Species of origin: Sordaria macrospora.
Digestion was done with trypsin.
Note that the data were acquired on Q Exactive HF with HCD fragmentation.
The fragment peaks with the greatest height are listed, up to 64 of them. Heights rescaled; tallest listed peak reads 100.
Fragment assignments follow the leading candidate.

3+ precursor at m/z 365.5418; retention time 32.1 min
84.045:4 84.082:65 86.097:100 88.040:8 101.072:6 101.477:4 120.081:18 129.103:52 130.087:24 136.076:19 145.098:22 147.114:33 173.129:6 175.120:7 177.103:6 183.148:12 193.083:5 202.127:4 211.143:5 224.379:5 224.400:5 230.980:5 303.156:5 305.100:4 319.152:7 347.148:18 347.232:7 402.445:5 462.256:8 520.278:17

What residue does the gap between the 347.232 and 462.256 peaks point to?
The spacing comes out at 115.024. That corresponds to aspartate (D), residue mass 115.027.

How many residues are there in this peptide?
Residues: 9.

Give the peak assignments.
Imm-L/I (86.097); Imm-K-NH3 (84.082); y1-H2O (129.103); y1 (147.114); y1-NH3 (130.087); Imm-Y (136.076); b4 (520.278); Imm-D (88.040); y4 (462.256); y3 (347.232)

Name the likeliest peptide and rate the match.
KLYDIDTVK - confident

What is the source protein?
Large ribosomal subunit protein uL23 N-terminal domain-containing protein (SMACR_07091, A0A8S8ZJ41), residues 114 to 122.

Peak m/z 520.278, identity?
The peak at m/z 520.278 comes from b4, that is, the first 4 residues (KLYD), charge 1+.

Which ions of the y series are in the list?
y1, y3 and y4.